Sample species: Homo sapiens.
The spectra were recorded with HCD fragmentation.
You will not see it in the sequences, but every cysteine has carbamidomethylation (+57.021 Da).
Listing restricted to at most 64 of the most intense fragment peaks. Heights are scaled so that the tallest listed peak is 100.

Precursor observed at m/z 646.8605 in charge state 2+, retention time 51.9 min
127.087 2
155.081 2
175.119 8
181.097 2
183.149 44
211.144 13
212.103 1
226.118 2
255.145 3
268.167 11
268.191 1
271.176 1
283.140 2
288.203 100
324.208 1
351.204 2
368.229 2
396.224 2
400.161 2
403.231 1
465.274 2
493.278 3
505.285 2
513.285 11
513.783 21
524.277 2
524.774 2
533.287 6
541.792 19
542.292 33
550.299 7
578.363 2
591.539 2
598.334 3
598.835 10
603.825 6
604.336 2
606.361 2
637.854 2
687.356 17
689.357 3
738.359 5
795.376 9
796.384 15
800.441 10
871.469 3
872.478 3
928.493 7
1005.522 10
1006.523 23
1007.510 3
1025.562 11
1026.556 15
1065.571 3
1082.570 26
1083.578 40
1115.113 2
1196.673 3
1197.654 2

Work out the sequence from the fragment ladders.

The precursor sits at m/z 646.8605 with charge 2+, so the neutral mass is 1291.706 Da.

Start at 19.018 (water plus a proton) and follow the y series from the C-terminus:
y1 175.119: +156.101 = R
y2 288.203: +113.084 = L/I
y3 403.231: +115.028 = D
y4 550.299: +147.068 = F
y5 687.356: +137.057 = H
y6 800.441: +113.085 = L/I
y7 871.469: +71.028 = A
y8 928.493: +57.024 = G
y9 1025.562: +97.069 = P
y10 1082.570: +57.008 = G
From the last y ion up to MH+: 210.14 = a gap that may be L/I + P (this step gives no order)

b ladder as read from the N-terminus, with a proton (1.007) as the base:
b2 211.144: +210.137 = a gap that may be L/I + P (this step gives no order)
b3 268.167: +57.023 = G
b? 493.278: +225.111 = a gap that may be P + Q (this step gives no order)
b? 606.361: +113.083 = L/I
b? 1005.522: +399.161 = a stretch of undetermined residues
Mass difference, last b ion to MH+ minus H2O: 269.18 = a gap that may be L/I + R (this step gives no order)

That gives {210.137}GPGALHFDLR; these steps do not settle the rest. Mass does not tell L from I, so L stands for either.

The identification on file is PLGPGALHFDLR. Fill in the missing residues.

210.137 = PL (calculated 210.137)
Whole peptide: calculated 1291.704 Da, measured 1291.706.

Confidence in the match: 99%
Interpreted peaks:
127.087 internal-GP-CO
155.081 internal-GP
175.119 y(1)
183.149 a(2)
211.144 b(2)
212.103 internal-GPG
226.118 internal-PGA
268.167 b(3)
271.176 y(2)-NH3
283.140 internal-GPGA
288.203 y(2)
400.161 internal-HFD
403.231 y(3)
493.278 b(6)
513.285 y(9)++
541.792 y(10)++
550.299 y(4)
578.363 a(7)
598.334 y(11)++
606.361 b(7)
637.854 parent-H2O++
687.356 y(5)
800.441 y(6)
871.469 y(7)
872.478 b(9)-H2O
928.493 y(8)
1005.522 b(10)
1025.562 y(9)
1082.570 y(10)